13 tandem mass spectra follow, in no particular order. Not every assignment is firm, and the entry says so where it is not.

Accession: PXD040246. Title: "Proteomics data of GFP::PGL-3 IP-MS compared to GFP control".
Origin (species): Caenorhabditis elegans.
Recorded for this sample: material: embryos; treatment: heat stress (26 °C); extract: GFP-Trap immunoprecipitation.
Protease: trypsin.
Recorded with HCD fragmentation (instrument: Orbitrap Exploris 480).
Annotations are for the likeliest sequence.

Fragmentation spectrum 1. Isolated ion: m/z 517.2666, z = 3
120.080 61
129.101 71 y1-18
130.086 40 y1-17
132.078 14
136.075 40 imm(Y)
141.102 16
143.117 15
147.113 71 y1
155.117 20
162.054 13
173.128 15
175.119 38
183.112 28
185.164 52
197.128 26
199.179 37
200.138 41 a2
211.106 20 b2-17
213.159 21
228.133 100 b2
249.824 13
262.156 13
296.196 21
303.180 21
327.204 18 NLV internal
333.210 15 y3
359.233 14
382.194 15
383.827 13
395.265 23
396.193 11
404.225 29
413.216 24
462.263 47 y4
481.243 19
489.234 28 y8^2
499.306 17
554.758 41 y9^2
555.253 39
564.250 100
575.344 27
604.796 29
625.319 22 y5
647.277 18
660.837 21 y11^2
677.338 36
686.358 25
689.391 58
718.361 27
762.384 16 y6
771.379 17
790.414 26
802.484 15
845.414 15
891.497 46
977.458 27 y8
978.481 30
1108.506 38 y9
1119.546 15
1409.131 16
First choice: LNLVMSQHYESVK picked at isotope +2 (fairly high, 90%)
Modified residues: none; Backbone bonds with an ion: 8 of 12

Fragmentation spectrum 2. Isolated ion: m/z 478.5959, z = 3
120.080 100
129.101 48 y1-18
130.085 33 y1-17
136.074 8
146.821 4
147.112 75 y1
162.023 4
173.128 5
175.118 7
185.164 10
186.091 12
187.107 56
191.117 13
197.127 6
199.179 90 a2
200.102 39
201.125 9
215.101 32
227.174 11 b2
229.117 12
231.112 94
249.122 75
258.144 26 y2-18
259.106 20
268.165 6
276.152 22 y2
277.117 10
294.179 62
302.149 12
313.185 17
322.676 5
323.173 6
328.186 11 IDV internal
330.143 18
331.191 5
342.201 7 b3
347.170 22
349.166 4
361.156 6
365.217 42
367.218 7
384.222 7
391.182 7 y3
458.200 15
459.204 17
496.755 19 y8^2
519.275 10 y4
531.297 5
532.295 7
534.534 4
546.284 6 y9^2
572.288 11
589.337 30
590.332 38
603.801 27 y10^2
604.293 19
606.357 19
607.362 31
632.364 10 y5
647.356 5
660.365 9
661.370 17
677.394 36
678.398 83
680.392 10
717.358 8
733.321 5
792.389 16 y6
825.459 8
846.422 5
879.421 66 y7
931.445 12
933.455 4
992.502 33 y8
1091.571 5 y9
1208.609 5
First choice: IIDVISC[Carbamidomethyl]IKDEK picked at isotope +1 (high, 99%)
Modified residues: carbamidomethylation on C7; Backbone bonds with an ion: 10 of 11

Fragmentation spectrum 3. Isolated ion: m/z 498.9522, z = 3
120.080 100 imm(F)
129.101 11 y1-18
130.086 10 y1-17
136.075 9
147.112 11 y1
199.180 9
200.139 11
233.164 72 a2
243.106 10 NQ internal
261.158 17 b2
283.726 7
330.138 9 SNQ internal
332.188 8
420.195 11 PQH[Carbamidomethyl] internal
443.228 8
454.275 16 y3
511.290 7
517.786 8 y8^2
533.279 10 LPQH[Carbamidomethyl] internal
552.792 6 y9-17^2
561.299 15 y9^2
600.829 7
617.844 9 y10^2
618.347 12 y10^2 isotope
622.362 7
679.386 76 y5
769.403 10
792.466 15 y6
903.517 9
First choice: FILSNQLPQH[Carbamidomethyl]IK (medium, 75%); or something unlisted (very low, 25%)

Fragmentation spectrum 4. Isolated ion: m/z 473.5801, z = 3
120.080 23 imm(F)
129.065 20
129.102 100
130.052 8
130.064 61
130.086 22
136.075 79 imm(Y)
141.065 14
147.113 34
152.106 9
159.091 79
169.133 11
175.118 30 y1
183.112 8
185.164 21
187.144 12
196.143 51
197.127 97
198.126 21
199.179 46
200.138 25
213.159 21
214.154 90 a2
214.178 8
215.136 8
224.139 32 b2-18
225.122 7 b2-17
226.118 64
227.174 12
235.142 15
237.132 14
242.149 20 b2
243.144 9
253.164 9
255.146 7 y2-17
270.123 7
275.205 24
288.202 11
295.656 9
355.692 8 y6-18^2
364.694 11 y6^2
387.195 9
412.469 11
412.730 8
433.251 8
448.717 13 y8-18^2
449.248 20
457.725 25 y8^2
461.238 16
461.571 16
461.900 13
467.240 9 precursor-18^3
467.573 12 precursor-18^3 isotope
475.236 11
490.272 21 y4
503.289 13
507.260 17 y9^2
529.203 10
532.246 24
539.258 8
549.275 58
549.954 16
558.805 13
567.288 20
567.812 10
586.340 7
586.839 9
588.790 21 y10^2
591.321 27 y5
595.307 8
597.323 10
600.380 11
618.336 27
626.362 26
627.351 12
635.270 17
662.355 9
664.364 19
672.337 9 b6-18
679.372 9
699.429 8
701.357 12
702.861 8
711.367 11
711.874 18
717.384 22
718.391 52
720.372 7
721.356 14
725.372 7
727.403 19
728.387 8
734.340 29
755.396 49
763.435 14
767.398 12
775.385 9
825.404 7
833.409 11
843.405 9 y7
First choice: QIYVADHTFAPR picked at isotope +1 (high, 99%)
Modified residues: none; Backbone bonds with an ion: 8 of 11

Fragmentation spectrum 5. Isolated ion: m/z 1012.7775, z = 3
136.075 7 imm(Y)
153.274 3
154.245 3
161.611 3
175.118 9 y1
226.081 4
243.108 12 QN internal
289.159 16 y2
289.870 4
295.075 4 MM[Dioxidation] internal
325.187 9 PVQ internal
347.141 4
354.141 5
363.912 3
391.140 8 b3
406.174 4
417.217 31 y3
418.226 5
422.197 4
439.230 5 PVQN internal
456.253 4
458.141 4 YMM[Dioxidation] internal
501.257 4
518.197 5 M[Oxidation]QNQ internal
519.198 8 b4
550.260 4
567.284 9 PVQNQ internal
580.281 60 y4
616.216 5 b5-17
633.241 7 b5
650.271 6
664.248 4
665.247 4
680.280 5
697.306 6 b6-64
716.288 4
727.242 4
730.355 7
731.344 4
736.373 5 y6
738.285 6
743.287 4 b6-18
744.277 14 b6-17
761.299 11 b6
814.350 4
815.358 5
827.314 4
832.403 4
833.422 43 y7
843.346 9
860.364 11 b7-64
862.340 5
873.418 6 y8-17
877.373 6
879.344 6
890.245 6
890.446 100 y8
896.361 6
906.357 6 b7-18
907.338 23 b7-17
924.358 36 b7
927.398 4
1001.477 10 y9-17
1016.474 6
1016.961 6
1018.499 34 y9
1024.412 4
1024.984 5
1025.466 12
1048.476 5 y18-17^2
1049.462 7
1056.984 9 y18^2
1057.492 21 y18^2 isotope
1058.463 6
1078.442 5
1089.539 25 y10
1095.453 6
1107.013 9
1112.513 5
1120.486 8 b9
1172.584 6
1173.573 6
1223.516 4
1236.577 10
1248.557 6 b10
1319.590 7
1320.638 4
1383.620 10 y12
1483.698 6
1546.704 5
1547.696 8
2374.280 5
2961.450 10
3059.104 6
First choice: WGM[Oxidation]QNQYPVQNQYMM[Dioxidation]AQGPGVYQNR (low, 50%); or WGM[Oxidation]QNQYPVQNQYM[Dioxidation]MAQGPGVYQNR (very low, 30%); or W[Oxidation]GMQNQYPVQNQYM[Dioxidation]MAQGPGVYQNR (very low, 5%)
These differ only in where the modification sits.

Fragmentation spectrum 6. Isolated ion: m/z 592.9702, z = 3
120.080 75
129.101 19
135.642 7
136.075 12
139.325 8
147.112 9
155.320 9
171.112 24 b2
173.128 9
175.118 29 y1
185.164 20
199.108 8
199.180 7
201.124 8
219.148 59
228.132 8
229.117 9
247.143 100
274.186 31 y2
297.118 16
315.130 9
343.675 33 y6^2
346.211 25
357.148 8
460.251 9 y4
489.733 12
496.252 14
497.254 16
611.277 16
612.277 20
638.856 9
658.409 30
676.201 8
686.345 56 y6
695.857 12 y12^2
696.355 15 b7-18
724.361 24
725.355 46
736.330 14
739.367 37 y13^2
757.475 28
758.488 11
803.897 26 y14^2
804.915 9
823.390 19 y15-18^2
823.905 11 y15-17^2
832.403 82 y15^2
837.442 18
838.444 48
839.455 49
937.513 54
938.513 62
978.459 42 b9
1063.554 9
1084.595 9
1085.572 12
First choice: LGESDIVIELPEGEVR and a sodium ion in place of a proton (+21.982 Da), position not fixed by the fragments (fairly high, 90%)

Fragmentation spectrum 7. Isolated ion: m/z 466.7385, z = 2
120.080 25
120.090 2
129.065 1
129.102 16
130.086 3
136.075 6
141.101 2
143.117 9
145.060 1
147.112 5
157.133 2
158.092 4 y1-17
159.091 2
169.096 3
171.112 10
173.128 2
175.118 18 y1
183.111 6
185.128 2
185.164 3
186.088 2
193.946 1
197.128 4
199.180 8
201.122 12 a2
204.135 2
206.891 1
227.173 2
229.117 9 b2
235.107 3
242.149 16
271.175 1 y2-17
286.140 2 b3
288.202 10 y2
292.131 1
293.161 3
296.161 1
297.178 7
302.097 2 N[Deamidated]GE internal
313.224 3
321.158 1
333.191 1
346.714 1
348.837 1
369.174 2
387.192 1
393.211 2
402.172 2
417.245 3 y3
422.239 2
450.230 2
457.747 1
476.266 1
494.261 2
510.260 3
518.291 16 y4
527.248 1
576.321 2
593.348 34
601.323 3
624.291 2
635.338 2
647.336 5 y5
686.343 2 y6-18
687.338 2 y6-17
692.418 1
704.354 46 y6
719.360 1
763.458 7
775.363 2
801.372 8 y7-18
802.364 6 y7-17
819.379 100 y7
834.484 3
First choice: IN[Deamidated]GETELR (high, 99%)
Modified residues: deamidation on N2; Backbone bonds with an ion: 7 of 7

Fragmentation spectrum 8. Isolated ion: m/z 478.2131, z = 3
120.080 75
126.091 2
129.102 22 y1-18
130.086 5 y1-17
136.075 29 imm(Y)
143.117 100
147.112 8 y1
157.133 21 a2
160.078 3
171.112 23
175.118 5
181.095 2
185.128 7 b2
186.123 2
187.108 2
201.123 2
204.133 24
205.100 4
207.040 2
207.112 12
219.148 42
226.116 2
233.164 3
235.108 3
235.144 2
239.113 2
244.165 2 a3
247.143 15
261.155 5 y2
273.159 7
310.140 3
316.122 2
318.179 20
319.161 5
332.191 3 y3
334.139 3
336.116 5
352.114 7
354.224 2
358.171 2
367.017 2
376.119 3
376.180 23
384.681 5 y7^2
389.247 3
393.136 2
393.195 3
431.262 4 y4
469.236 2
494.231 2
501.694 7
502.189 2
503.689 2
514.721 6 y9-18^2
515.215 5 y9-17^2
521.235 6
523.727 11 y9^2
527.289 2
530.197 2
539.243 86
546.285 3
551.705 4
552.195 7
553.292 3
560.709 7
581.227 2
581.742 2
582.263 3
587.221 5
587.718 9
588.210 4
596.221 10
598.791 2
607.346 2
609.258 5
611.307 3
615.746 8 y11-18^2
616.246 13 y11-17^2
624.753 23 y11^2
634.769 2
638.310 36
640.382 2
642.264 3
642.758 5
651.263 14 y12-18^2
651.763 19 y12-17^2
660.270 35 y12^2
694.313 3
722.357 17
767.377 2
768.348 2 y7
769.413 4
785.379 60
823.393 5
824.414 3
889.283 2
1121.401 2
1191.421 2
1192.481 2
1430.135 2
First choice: LASDYDALDVANK plus a calcium ion in place of two protons (+37.947 Da), site not determined (fairly high, 90%)

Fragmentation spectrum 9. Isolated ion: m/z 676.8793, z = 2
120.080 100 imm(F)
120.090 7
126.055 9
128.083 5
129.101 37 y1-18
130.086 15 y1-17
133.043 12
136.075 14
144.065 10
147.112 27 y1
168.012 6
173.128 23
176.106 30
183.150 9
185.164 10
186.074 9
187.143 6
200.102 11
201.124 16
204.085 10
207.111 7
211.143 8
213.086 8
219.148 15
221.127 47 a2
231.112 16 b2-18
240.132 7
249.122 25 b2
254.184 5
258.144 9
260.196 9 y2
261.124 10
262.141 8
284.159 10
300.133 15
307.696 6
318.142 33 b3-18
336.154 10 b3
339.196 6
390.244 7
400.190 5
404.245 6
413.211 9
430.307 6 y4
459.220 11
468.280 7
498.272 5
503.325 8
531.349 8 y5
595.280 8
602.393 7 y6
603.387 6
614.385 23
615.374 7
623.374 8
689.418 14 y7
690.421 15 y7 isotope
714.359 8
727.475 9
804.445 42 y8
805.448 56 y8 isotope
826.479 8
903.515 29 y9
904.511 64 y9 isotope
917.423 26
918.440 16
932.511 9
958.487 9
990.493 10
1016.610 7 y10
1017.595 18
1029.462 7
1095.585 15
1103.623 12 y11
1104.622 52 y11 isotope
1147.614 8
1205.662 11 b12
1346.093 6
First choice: FTSLVDSATGILK picked at isotope +1 (high, 99%)
Modified residues: none; Backbone bonds with an ion: 10 of 12

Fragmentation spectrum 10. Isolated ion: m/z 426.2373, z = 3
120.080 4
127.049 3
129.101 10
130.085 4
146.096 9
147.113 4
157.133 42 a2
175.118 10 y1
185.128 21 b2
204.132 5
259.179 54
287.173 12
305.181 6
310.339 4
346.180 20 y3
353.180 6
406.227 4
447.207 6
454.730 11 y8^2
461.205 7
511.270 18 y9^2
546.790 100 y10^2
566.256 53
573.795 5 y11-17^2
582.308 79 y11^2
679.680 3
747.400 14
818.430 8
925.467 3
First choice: LAAIVNVIDGNR plus a sodium ion in place of a proton (+21.982 Da), site not determined (fairly high, 90%)

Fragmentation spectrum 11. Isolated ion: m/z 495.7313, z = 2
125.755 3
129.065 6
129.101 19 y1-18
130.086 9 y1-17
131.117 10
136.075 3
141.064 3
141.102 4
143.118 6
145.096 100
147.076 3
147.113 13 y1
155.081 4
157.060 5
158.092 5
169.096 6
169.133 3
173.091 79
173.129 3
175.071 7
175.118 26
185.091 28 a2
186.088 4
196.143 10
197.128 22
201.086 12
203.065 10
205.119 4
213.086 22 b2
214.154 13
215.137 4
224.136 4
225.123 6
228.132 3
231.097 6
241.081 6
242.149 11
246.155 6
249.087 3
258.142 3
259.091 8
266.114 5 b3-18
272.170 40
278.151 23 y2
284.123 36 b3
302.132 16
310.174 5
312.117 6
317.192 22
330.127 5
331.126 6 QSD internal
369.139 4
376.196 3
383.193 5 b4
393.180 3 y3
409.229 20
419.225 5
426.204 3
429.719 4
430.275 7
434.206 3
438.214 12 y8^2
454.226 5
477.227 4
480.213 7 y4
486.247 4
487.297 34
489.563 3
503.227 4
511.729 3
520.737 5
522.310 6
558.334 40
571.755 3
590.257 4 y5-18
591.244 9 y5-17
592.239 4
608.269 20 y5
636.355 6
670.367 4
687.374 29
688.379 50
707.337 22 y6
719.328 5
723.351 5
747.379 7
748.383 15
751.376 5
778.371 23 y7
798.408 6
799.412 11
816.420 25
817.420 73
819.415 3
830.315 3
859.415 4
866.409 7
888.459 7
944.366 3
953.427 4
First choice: DPAVQSDMK (high, 99%)
Modified residues: none; Backbone bonds with an ion: 8 of 8; Peptide ends: one end was not made by the enzyme

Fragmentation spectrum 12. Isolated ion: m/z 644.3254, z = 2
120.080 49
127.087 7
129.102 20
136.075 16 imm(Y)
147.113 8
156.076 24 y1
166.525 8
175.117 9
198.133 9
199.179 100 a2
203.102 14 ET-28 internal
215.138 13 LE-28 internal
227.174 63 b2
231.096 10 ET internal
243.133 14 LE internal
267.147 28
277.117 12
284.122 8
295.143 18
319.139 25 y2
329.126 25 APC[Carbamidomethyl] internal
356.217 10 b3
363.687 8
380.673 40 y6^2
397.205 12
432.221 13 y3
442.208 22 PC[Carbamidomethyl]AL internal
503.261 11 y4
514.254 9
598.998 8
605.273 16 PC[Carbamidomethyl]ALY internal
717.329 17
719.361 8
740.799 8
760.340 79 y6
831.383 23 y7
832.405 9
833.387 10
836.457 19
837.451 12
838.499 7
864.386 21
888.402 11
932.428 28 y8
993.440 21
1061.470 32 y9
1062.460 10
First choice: LLETAPC[Carbamidomethyl]ALYH (high, 99%)
Modified residues: carbamidomethylation on C7; Backbone bonds with an ion: 8 of 10; Peptide ends: one end was not made by the enzyme

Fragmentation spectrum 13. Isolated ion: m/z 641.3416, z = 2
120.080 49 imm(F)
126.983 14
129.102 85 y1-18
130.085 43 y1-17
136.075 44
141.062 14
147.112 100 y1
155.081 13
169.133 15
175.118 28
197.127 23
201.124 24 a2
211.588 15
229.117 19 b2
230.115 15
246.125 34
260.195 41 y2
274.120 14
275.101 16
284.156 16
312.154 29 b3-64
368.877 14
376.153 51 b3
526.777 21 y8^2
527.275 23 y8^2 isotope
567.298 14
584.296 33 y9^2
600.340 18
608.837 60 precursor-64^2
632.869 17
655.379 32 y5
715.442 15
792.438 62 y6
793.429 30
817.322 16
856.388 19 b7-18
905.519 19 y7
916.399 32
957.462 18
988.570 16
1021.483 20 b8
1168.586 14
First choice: LDM[Oxidation]LHTFFLK picked at isotope +1 (high, 99%)
Modified residues: oxidation on M3; Backbone bonds with an ion: 7 of 9